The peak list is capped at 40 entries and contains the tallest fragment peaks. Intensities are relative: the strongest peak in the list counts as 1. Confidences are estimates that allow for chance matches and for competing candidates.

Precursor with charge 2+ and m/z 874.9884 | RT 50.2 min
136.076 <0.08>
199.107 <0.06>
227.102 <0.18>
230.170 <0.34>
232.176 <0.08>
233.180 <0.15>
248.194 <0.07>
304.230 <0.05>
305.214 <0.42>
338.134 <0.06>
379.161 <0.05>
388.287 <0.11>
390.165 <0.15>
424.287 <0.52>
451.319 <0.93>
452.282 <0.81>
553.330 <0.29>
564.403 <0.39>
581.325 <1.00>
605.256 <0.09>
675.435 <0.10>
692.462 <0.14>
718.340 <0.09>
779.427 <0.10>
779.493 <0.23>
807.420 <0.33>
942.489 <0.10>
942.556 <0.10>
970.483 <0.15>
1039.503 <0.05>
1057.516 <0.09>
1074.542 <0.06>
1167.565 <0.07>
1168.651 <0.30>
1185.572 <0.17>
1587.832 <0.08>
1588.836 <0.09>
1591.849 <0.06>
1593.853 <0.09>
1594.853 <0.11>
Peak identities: 136.076 [imm. Y], 199.107 [internal EP-CO], 227.102 [internal EP], 305.214 [tag ion], 379.161 [internal YSQ], 390.165 [internal PEY], 424.287 [a1+], 451.319 [y1+], 452.282 [b1+], 553.330 [a2+], 564.403 [y2+], 581.325 [b2+], 605.256 [internal PEYSQ], 675.435 [y3-NH3+], 692.462 [y3+], 718.340 [internal PEYSQI], 779.427 [a4+], 779.493 [y4+], 807.420 [b4+], 942.489 [a5+], 942.556 [y5+], 970.483 [b5+], 1039.503 [b6-H2O+], 1057.516 [b6+], 1167.565 [b7-H2O+], 1168.651 [y7+], 1185.572 [b7+]
Proposed peptides: {"[+304.2071]-FEPEYSQIK[+304.2071]": "high"}
Modifications: a TMTpro tag on the N-terminus and a TMTpro tag on K9
Calculated monoisotopic mass: 1747.9642 Da
Precursor error: -1.1 ppm
Explained intensity: 84%
Backbone bonds with an ion: 7 of 8
Neutral mass: 1747.962 Da

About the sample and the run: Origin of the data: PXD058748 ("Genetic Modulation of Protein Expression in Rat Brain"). Taxon: Rattus norvegicus. Sample details: material: whole brain. Cleaved with trypsin. Instrument = Orbitrap Fusion; fragmentation = HCD.